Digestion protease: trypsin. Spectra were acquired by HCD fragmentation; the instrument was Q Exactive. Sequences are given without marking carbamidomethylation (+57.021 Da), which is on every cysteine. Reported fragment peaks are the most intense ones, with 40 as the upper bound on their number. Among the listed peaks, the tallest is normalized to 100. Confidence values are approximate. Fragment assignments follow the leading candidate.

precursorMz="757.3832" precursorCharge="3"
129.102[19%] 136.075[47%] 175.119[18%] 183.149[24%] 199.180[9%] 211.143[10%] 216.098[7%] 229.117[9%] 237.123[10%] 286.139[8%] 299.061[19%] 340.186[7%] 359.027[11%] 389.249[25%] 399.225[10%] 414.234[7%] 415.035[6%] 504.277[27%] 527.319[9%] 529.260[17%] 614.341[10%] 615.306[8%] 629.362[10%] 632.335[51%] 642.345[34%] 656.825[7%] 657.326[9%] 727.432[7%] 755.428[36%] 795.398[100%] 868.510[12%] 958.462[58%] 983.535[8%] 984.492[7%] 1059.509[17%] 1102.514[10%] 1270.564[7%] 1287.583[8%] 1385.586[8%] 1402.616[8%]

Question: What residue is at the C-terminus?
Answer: Arginine, R.

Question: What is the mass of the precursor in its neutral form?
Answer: (m/z − 1.00728) × 3 = 2269.128 Da.

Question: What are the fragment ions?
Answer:
175.119 → y1 +R
389.249 → y3 +TI
504.277 → y4 +D
632.335 → y5 +Q
795.398 → y6 +Y
958.462 → y7 +Y
1059.509 → y8 +T
1287.583 → y11 +GGN
1402.616 → y12 +D
229.117 → b2 +LD
414.234 → b4 +KG
529.260 → b5 +D
642.345 → b6 +I
755.428 → b7 +L
868.510 → b8 +I
983.535 → b9 +D
615.306 → y5-NH3
1270.564 → y11-NH3
1385.586 → y12-NH3
340.186 → b3-NH3
727.432 → a7
216.098 → internal NT
286.139 → internal GDI
399.225 → internal GDIL
136.075 → immonium Y

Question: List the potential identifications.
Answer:
1) LDKGDILIDGGNTYYQDTIR | 99%

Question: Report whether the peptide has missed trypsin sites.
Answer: Missed after K3; count 1.

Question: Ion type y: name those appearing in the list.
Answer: y1, y3, y4, y5, y6, y7, y8, y11 and y12.

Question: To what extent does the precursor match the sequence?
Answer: We calculate m/z 757.3815, so the error is +2.3 ppm.

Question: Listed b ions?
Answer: b2, b4, b5, b6, b7, b8 and b9.